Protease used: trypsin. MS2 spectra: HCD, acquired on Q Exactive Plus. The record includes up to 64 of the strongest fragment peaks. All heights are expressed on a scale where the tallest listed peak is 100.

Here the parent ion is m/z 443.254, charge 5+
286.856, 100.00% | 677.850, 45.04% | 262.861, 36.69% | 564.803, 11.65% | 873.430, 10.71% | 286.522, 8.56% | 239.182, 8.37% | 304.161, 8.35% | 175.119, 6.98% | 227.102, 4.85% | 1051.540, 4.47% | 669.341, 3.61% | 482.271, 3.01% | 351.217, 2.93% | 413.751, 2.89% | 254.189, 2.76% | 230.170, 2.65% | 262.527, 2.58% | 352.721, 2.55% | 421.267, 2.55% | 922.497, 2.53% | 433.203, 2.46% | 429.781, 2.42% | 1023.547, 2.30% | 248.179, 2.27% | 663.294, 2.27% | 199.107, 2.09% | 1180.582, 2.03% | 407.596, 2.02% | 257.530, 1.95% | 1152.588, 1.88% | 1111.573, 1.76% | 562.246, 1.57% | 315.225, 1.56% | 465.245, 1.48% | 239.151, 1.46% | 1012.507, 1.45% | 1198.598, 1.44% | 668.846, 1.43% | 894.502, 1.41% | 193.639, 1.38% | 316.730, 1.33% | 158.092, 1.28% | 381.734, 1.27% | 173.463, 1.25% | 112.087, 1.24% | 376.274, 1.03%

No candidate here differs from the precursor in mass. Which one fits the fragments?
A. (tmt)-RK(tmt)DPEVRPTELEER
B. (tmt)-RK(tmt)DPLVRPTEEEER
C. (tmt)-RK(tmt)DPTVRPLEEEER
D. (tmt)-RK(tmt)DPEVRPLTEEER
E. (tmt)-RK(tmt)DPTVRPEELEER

Choice D ((tmt)-RK(tmt)DPEVRPLTEEER).

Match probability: 99%
Peak identities:
112.087  immonium R-NH3
158.092  y1-NH3
175.119  y1
193.639  b1²⁺
199.107  internal PE-CO
227.102  internal PE
230.170  cleaved tag
286.856  b3³⁺
304.161  y2
421.267  b3-NH3²⁺
429.781  b3²⁺
433.203  y3
482.271  internal PEVR
562.246  y4
564.803  y9²⁺
663.294  y5
668.846  y11-H2O²⁺
669.341  y11-NH3²⁺
677.850  y11²⁺
873.430  y7
1012.507  y8-NH3
1111.573  y9-NH3